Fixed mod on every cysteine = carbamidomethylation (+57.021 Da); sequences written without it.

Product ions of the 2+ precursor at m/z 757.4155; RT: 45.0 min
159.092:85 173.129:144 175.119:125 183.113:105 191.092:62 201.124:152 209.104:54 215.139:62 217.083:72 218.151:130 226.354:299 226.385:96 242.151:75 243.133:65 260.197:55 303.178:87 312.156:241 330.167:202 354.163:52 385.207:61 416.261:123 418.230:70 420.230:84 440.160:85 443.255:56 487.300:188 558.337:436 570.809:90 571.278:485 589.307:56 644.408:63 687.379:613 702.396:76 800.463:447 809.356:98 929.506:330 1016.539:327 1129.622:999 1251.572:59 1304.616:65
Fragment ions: 173.129: internal LS-CO, 175.119: y1, 183.113: internal LS-H2O, 201.124: internal LS, 215.139: internal EL-CO, 217.083: internal SE, 242.151: internal LQ, 243.133: internal EL, 303.178: y2, 312.156: internal LSE-H2O, 330.167: internal LSE, 385.207: internal LEAA, 416.261: y3, 487.300: y4, 558.337: y5, 687.379: y6, 800.463: y7, 929.506: y8, 1016.539: y9, 1129.622: y10
Leading candidate: ANAKLSELEAALQR
Confidence: 90%
Lower-ranked matches: none
Molecular formula: C64H112N20O22
Theoretical neutral mass: 1512.8260 Da
Precursor error: -6.3 ppm
Cleavages seen: 10 of 13
Organism: Homo sapiens
Neutral mass: 1512.816 Da
Termini: one end was not made by the enzyme
Order not fixed by the main ion series: A1-K4

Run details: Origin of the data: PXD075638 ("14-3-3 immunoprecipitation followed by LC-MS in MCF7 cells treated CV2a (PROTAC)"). Species: Homo sapiens. Conditions of this sample: strain: MCF7; material: cells; extract: pan-14-3-3 immunoprecipitation. The enzyme used for digestion was trypsin. MS/MS on Orbitrap Exploris 480, fragmentation by HCD.